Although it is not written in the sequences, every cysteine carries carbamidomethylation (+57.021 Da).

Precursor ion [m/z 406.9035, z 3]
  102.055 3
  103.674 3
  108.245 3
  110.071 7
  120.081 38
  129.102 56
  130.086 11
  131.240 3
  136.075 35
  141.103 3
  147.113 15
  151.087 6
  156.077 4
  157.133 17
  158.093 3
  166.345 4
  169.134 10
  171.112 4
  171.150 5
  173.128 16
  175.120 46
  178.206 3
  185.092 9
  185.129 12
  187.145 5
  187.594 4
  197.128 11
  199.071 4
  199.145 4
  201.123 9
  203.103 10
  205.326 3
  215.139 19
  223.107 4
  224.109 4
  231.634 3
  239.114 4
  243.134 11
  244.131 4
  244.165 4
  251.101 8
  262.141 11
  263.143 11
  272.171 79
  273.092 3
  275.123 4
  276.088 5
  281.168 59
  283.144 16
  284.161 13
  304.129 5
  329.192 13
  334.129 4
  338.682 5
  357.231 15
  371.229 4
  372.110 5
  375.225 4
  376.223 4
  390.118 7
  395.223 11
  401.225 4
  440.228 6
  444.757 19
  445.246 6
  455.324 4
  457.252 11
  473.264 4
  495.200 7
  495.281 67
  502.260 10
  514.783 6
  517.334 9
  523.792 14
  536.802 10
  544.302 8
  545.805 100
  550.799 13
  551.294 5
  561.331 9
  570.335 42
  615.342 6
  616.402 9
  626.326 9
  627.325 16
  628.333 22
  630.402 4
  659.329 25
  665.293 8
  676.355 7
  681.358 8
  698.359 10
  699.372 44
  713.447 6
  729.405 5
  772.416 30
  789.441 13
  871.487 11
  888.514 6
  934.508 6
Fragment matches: y1 +R (175.120) | y3²⁺ +MR (231.634) | y4 +V (561.331) | y4²⁺ (281.168) | y5 +D (676.355) | y5²⁺ (338.682) | y6 +L (789.441) | y6²⁺ (395.223) | y7 +V (888.514) | y7²⁺ (444.757) | y8²⁺ +T (495.281) | y9²⁺ +T (545.805) | y1-NH3 (158.093) | y4-NH3 (544.302) | y5-NH3 (659.329) | y6-NH3 (772.416) | y7-NH3 (871.487) | y9-H2O²⁺ (536.802) | precursor-NH3³⁺ (401.225)
Top hit: KTTVLDVMRR
Match confidence: 99%
Other candidates: -
Modifications: none; Mass error: -2.3 ppm; Intensity explained: 33%; Bonds covered: 8 of 9; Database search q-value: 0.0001; Residues whose order the peaks leave open: M8-R9

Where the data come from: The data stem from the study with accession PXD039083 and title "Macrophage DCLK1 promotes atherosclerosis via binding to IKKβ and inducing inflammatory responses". Material from Homo sapiens was analysed. Sample conditions: strain: HEK293T; material: cell lysate immunoprecipitate; genotype: Flag-DCLK1 overexpression; extract: co-immunoprecipitation. Protease: trypsin. The instrument was Q Exactive Plus, and the fragmentation method was HCD.